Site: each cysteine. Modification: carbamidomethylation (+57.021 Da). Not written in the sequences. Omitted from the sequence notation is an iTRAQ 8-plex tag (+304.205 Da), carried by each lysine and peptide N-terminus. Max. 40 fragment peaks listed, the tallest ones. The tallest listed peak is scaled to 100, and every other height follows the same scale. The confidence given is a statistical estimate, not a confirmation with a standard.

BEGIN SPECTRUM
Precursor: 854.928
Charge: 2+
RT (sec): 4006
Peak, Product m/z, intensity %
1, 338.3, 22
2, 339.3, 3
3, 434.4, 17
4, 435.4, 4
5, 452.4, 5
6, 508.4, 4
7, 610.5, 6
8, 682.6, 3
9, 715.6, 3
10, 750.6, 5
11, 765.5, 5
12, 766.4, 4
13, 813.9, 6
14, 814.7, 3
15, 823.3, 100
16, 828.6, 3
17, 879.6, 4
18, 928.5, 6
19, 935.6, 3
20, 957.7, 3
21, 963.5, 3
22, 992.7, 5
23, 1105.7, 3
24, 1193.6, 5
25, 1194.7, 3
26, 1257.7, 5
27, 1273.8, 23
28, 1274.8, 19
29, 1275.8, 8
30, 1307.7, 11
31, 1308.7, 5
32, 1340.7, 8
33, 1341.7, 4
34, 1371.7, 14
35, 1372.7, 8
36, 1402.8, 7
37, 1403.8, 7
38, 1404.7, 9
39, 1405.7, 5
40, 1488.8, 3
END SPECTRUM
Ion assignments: {"y2": 338.3, "y10": 1257.7, "b1": 452.4, "b3": 682.6, "b9": 1371.7, "b9 isotope": 1372.7}
Candidate: FTEM(+15.99)NLLSDYR - 90%
Elemental formula: C68[13C]7H117N18[15N]O24S; Theoretical neutral mass: 1707.8445 Da; Share of listed intensity explained: 16%; Bond coverage: 3 of 10; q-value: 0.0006; From protein: Box C/D snoRNA protein 1 (Znhit6, F7F2A4); Residues whose order the peaks leave open: T2-E3, M4-D9, Y10-R11

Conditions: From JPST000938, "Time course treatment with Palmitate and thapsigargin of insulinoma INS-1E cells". The sample comes from Rattus rattus. Conditions of this sample: material: INS-1E insulinoma cells; strain: INS-1E. Digest: trypsin. Mass spectrometer LTQ Orbitrap Velos, fragmentation CID. Fragments were measured at unit resolution, so match them within 0.5 m/z.